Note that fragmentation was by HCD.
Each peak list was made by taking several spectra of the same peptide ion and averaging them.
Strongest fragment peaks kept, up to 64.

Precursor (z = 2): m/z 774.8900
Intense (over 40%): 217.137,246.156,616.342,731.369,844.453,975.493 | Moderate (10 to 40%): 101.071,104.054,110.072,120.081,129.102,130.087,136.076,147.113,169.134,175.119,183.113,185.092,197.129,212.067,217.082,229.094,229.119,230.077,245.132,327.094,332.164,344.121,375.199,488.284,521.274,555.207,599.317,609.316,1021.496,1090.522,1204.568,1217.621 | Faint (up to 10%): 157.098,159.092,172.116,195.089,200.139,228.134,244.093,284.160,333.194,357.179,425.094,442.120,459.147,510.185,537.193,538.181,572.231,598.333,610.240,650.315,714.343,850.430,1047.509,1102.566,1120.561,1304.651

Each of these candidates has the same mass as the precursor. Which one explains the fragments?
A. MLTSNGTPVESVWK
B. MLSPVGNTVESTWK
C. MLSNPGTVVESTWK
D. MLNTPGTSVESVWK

(B)
The b and y ions that match come to 5 for A, 12 for B, 9 for C and 4 for D.

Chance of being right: 0.99
Peak labels:
* 147.11 = y1
* 333.19 = y2
* 521.27 = y4
* 650.32 = y5
* 850.43 = y7
* 1021.50 = y9
* 1120.56 = y10
* 1217.62 = y11
* 609.32 = y11++
* 1304.65 = y12
* 245.13 = b2
* 332.16 = b3
* 129.10 = y1-H2O
* 130.09 = y1-NH3
* 731.37 = y6-H2O
* 1102.57 = y10-H2O
* 217.14 = a2
* 284.16 = internal-SPV
* 104.05 = imm M
* 159.09 = imm W